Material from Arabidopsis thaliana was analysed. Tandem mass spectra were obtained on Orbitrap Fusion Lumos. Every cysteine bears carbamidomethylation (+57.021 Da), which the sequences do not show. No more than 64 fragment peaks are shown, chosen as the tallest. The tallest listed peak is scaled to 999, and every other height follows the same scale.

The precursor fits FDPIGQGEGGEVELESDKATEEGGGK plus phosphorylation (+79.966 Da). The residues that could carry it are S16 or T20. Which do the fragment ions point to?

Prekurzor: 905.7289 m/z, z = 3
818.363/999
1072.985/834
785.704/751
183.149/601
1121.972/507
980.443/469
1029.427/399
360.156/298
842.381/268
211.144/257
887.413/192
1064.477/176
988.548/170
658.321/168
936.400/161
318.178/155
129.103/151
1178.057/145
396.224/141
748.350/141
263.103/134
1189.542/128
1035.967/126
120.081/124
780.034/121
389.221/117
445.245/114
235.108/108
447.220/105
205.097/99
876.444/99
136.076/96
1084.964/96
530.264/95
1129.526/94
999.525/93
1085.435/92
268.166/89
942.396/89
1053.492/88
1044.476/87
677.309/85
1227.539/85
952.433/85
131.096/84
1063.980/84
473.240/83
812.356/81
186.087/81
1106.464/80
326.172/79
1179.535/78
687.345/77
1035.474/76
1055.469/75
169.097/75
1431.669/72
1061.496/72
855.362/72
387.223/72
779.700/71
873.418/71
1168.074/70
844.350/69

It sits on S16: FDPIGQGEGGEVELES(+79.97)DKATEEGGGK. The assignment to S16 agrees with y7 at 677.309, y8 at 748.350 and y9 at 876.444, while the assignment to T20 does not.

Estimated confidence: secure
Peak identities: F immonium = 120.081; y1-H2O = 129.103; PI-CO internal = 183.149; GQ internal = 186.087; PI internal = 211.144; a2 = 235.108; b2 = 263.103; PIG internal = 268.166; y4 = 318.178; DPI internal = 326.172; b3 = 360.156; PIGQ internal = 396.224; a4 = 445.245; y5 = 447.220; b4 = 473.240; b5 = 530.264; b6 = 658.321; y7 = 677.309; y8 = 748.350; y24³⁺ = 818.363; y9 = 876.444; y18-H3PO4²⁺ = 887.413; y18²⁺ = 936.400; y20-H3PO4²⁺ = 980.443; y20²⁺ = 1029.427; y21-H3PO4²⁺ = 1044.476; y22-H3PO4²⁺ = 1072.985; y22²⁺ = 1121.972; y23-H3PO4²⁺ = 1129.526; y24-H3PO4²⁺ = 1178.057; y12-H3PO4 = 1189.542; y14-H3PO4 = 1431.669